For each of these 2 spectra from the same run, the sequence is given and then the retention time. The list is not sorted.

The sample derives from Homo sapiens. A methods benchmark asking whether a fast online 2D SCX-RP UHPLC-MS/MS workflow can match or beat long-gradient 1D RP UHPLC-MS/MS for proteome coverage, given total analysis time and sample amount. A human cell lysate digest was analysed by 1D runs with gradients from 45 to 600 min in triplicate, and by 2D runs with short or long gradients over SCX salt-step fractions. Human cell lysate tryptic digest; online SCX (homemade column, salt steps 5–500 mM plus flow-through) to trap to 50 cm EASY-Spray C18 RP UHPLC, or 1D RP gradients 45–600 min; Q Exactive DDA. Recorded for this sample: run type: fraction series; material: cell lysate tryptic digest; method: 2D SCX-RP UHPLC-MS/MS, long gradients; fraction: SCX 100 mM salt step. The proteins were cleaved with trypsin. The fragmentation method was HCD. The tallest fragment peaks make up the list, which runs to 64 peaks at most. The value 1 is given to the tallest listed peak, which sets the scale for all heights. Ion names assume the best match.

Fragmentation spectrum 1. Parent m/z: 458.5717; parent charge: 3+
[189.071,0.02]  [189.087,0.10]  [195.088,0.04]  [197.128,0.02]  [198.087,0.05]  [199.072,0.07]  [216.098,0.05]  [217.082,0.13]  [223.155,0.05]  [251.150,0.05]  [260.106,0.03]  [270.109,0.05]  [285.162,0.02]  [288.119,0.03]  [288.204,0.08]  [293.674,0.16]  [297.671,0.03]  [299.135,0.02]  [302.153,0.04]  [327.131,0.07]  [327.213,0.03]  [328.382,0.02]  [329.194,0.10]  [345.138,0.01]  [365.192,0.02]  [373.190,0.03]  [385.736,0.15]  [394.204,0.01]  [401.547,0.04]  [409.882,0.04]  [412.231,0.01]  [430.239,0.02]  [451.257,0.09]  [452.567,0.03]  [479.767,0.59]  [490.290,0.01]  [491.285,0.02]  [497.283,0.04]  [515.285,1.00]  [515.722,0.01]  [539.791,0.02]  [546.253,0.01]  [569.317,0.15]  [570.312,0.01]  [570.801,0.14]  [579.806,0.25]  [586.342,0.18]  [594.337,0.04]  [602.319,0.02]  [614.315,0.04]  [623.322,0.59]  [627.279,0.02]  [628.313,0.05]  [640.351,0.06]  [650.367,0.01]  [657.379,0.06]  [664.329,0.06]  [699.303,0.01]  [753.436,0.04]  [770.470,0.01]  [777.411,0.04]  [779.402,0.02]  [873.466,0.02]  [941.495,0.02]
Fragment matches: int GM (189.071) | int SQ[Deamidated]-CO (189.087) | b3-H2O (198.087) | int SQ[Deamidated]-H2O (199.072) | b3 (216.098) | int SQ[Deamidated] (217.082) | int AGM (260.106) | int ASQ[Deamidated]-H2O (270.109) | y5-NH3++ (285.162) | int ASQ[Deamidated] (288.119) | y5++ (293.674) | int GML (302.153) | b4-H2O (327.131) | y6++ (329.194) | b4 (345.138) | int AGML (373.190) | y7++ (385.736) | int PGTR (412.231) | y8++ (451.257) | precursor-H2O+++ (452.567) | y9++ (479.767) | y10++ (515.285) | y5-NH3 (569.317) | y11-H2O++ (570.801) | y11++ (579.806) | y5 (586.342) | y12-H2O++ (614.315) | y12++ (623.322) | y6-NH3 (640.351) | y6 (657.379) | y7-NH3 (753.436) | y7 (770.470) | y9-NH3 (941.495)
Best candidate: GASQ[Deamidated]AGMLAPGTRR
Match confidence: 0.99
Retention time: 39.0 min

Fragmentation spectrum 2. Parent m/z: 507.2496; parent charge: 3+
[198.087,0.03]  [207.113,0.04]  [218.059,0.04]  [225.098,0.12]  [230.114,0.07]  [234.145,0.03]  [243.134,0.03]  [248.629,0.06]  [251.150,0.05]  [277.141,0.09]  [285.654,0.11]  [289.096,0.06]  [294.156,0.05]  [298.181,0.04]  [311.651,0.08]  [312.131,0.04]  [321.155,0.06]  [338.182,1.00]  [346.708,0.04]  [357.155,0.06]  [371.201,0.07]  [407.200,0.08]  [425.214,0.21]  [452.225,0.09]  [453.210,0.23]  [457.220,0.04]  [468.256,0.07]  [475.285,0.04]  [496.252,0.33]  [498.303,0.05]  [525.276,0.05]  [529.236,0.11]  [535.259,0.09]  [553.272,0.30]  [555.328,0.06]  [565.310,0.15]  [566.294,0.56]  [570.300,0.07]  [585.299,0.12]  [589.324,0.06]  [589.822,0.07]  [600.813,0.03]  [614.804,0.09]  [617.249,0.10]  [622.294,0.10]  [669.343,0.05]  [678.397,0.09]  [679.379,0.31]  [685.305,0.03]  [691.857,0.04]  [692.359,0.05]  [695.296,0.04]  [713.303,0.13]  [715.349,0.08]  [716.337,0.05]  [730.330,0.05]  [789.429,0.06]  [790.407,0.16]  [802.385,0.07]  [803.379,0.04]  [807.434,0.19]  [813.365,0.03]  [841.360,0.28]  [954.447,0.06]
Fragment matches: int GC[Carbamidomethyl] (218.059) | b2 (225.098) | b5++ (248.629) | b6++ (277.141) | int C[Carbamidomethyl]Q (289.096) | b3 (312.131) | y2-NH3 (321.155) | y2 (338.182) | b7++ (357.155) | b4-H2O (407.200) | b4 (425.214) | y3 (453.210) | a5 (468.256) | b5 (496.252) | a6 (525.276) | b6-H2O (535.259) | b6 (553.272) | y4 (566.294) | y5 (679.379) | a7 (685.305) | b7-H2O (695.296) | b7 (713.303) | y6-NH3 (790.407) | y6 (807.434) | a8 (813.365) | b8 (841.360) | b9 (954.447)
Best candidate: HSSLAGC[Carbamidomethyl]QIIN[Deamidated]YR
Match confidence: 0.99
Retention time: 67.0 min